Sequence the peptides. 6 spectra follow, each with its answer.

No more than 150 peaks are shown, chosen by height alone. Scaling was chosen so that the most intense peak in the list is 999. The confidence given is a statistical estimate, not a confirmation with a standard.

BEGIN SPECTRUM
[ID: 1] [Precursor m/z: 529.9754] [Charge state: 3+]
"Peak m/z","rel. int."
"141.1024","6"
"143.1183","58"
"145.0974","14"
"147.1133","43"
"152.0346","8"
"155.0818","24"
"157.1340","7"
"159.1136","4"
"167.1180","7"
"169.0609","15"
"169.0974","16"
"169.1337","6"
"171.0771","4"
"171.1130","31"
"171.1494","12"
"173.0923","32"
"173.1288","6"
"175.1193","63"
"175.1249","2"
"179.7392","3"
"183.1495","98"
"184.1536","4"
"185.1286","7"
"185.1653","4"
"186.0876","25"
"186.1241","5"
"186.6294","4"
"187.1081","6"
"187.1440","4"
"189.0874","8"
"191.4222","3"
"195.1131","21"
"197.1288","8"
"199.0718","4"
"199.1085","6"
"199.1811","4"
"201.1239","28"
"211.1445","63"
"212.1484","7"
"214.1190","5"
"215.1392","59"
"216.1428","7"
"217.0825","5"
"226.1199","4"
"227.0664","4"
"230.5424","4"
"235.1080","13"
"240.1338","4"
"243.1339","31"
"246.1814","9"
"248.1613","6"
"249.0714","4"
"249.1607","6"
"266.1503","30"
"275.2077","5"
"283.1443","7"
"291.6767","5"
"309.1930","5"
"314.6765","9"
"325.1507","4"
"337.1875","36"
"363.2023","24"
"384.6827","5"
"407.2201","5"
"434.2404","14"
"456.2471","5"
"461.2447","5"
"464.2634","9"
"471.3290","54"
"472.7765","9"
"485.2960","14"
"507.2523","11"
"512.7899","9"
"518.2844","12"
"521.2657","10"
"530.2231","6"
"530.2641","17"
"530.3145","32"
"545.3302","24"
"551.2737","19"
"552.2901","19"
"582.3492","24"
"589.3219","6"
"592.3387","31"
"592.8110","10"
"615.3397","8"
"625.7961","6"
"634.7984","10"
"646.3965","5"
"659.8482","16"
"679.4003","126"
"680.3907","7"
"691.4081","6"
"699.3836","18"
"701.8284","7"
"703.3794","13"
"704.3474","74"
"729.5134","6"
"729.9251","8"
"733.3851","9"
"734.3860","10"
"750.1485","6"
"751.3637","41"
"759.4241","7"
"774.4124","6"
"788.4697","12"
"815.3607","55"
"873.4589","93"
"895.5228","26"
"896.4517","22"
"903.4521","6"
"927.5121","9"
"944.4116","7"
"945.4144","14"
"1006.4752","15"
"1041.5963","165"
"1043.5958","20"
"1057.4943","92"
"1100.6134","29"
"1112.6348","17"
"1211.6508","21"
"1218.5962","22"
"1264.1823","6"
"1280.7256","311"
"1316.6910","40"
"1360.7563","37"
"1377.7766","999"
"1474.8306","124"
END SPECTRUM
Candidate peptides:
  LPPPAAPPPAPPPGRR | high
Modifications: none
Formula: C74H118N22O17
Organism: Mus musculus
Annotation: 141.10 (int. PA-CO); 155.08 (int. PG); 167.12 (int. PP-CO); 169.10 (int. PA); 175.12 (y_1); 183.15 (a_2); 184.15 (a_2 iso1); 195.11 (int. PP); 211.14 (b_2); 212.15 (b_2 iso1); 240.13 (int. PAA); 266.15 (int. PPA); 291.68 (y_5++); 337.19 (int. PPAA); 363.20 (int. PPPA); 434.24 (int. PPPAA); 464.26 (y_9-NH3++); 472.78 (y_9++); 485.30 (y_4); 512.79 (y_10-NH3++); 582.35 (y_5); 592.34 (y_12++); 679.40 (y_6); 927.51 (y_9-NH3); 1041.60 (y_10); 1112.63 (y_11); 1280.73 (y_13); 1360.76 (y_14-NH3); 1377.78 (y_14); 1474.83 (y_15)

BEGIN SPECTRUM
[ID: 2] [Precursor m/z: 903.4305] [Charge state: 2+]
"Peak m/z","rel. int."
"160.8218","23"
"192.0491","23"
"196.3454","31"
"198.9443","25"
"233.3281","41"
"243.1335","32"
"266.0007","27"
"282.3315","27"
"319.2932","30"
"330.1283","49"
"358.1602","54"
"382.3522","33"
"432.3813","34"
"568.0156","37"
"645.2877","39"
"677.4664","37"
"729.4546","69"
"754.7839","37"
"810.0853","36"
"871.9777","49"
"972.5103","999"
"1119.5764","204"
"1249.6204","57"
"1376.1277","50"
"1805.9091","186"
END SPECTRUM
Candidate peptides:
  IEDAEEFPNLSVASER | fairly high
Modifications: none
Formula: C77H120N20O30
Organism: Mus musculus
Annotation: 243.13 (b_2); 330.13 (int. AEE); 358.16 (b_3); 972.51 (y_9); 1119.58 (y_10)

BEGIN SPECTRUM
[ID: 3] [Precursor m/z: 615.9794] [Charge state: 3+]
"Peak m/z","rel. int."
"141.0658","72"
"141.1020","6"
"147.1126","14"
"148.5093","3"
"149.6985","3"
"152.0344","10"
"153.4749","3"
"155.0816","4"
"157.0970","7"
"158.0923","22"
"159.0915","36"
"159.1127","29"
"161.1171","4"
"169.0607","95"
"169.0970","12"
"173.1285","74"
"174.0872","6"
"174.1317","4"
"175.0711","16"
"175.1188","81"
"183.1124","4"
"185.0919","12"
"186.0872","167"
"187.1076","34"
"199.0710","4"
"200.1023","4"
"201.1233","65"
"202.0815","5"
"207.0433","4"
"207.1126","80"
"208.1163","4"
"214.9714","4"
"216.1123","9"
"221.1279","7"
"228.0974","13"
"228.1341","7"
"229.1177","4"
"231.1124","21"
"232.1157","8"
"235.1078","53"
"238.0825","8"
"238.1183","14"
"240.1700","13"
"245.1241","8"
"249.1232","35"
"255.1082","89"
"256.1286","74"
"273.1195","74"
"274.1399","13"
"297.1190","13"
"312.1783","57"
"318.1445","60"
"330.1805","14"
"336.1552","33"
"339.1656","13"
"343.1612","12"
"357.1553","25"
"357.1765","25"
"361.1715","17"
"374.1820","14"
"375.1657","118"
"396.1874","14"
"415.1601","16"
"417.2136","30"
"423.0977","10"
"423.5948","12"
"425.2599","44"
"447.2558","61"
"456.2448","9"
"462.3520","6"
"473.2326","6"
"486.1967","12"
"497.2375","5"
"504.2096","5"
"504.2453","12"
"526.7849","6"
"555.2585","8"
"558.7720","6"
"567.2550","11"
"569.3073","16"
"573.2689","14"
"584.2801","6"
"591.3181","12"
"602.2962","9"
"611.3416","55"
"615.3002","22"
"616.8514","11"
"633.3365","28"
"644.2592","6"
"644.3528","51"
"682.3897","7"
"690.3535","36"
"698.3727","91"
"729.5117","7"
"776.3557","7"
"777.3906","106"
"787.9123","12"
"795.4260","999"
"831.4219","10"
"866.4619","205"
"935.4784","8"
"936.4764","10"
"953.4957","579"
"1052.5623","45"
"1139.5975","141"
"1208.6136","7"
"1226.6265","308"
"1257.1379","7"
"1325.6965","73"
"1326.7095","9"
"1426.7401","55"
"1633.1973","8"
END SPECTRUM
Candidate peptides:
  ANSFTVSSVSAPSWLHR | high
Modifications: none
Formula: C82H124N24O25
Organism: Mus musculus
Annotation: 141.10 (int. AP-CO); 157.10 (int. PS-CO); 158.09 (a_2); 159.09 (Imm-W); 159.11 (int. VS-CO); 169.06 (b_2-NH3); 169.10 (int. AP); 173.13 (int. TV-CO); 174.09 (int. NS-CO); 174.13 (int. TV-CO iso1); 175.07 (int. SS); 175.12 (y_1); 183.11 (int. TV-H2O); 185.09 (int. PS); 186.09 (b_2); 187.11 (int. VS); 201.12 (int. TV); 202.08 (int. NS); 207.11 (int. SF-CO); 208.12 (int. SF-CO iso1); 221.13 (int. FT-CO); 231.11 (int. FT-H2O); 232.12 (int. FT-H2O iso1); 235.11 (int. SF); 238.12 (int. SAP-H2O); 245.12 (a_3); 249.12 (int. FT); 255.11 (b_3-H2O); 256.13 (int. SAP); 273.12 (b_3); 274.14 (int. VSS); 312.18 (y_2); 318.14 (int. SFT-H2O); 336.16 (int. SFT); 343.16 (int. SAPS); 361.17 (int. SSVS); 425.26 (y_3); 504.21 (b_5-NH3); 526.78 (y_9++); 602.30 (b_6-H2O); 611.34 (y_4); 698.37 (y_5); 776.36 (b_8-H2O); 795.43 (y_6); 866.46 (y_7); 935.48 (y_8-H2O); 936.48 (y_8-NH3); 953.50 (y_8); 1052.56 (y_9); 1139.60 (y_10); 1208.61 (y_11-H2O); 1226.63 (y_11); 1325.70 (y_12); 1326.71 (y_12 iso1); 1426.74 (y_13)

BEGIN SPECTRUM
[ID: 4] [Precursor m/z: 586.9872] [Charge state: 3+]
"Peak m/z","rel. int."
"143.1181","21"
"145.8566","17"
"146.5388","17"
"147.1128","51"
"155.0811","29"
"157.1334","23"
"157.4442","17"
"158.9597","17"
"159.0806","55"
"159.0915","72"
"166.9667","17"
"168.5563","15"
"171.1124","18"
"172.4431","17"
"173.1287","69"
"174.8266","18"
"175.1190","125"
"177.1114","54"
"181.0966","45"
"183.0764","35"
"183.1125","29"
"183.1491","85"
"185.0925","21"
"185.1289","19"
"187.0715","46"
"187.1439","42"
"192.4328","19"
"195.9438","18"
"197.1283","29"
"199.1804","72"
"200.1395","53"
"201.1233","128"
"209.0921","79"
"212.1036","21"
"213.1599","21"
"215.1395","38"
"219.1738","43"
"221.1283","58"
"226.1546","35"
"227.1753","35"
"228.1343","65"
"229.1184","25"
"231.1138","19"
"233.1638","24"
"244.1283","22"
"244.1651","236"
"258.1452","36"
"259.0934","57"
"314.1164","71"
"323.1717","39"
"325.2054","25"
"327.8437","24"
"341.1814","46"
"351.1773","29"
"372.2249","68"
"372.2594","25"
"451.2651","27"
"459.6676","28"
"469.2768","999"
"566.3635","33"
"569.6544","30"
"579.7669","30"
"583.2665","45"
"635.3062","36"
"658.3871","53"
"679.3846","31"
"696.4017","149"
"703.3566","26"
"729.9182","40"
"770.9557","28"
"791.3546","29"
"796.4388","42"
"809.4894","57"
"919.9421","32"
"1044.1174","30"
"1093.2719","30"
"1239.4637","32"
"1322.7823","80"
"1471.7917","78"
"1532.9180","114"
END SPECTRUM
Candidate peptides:
  FTGDTLAMLLNIPPQK | fairly high
Modifications: none
Formula: C80H131N19O23S
Organism: Mus musculus
Annotation: 147.11 (y_1); 221.13 (a_2); 231.11 (b_2-H2O); 258.15 (y_2-NH3); 323.17 (int. PPQ); 372.22 (y_3); 451.27 (y_4-H2O); 469.28 (y_4); 635.31 (b_6); 679.38 (y_6-NH3); 696.40 (y_6); 809.49 (y_7)

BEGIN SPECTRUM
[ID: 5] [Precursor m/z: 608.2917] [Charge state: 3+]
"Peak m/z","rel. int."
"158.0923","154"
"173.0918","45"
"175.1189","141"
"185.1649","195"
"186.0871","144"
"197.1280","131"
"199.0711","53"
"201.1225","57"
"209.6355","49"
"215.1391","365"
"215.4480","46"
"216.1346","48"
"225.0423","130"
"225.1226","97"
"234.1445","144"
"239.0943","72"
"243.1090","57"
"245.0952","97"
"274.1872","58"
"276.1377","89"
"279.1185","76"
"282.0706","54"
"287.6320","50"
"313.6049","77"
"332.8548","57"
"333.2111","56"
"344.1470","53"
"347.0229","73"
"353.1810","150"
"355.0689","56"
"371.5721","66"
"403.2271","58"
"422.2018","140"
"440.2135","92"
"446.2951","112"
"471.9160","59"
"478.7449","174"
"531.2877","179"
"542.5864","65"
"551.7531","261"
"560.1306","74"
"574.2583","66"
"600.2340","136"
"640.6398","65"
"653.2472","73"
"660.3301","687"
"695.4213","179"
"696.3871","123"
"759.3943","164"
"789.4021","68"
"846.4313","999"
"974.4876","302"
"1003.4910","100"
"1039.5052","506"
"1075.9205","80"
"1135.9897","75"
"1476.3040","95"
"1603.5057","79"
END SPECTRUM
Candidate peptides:
  NAENQQVNNDSYLVSK | fairly high
Modifications: none
Formula: C75H119N23O30
Organism: Mus musculus
Annotation: 158.09 (a_2); 186.09 (b_2); 215.14 (y_4-NH3++); 216.13 (y_2-H2O); 234.14 (y_2); 333.21 (y_3); 446.30 (y_4); 696.39 (y_6); 1039.51 (y_9)

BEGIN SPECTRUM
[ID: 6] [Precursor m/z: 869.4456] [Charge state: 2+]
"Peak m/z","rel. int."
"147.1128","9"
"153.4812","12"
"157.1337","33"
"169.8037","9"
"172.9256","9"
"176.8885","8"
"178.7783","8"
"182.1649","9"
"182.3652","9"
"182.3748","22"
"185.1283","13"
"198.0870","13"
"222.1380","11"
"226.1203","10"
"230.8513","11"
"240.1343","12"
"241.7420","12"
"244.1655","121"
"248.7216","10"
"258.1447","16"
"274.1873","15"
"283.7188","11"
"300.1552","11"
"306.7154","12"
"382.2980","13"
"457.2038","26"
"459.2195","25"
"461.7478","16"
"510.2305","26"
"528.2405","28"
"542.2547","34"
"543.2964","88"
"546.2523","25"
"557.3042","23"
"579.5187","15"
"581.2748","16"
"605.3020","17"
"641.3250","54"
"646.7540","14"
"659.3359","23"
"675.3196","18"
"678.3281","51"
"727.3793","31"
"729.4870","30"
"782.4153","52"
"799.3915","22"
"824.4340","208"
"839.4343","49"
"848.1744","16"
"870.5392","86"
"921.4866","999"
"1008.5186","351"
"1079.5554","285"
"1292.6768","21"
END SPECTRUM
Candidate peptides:
  ALSSGGSVASPPPSPAMPK | fairly high
Modifications: none
Formula: C75H124N20O25S
Organism: Mus musculus
Annotation: 147.11 (y_1); 157.13 (a_2); 185.13 (b_2); 240.13 (int. SVA-H2O); 244.17 (y_2); 258.14 (int. SVA); 542.25 (b_7-H2O); 543.30 (y_5); 581.27 (int. PPSPAM); 641.33 (b_8-H2O); 659.34 (b_8); 727.38 (y_7); 799.39 (b_10-H2O); 824.43 (y_8); 921.49 (y_9); 1008.52 (y_10); 1079.56 (y_11)

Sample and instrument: The sample was obtained from Mus musculus. Digestion enzyme: trypsin. The instrument was Q Exactive HF. Peaks come from MaxQuant's processed lists, in which most multiply charged fragments are given as 1+.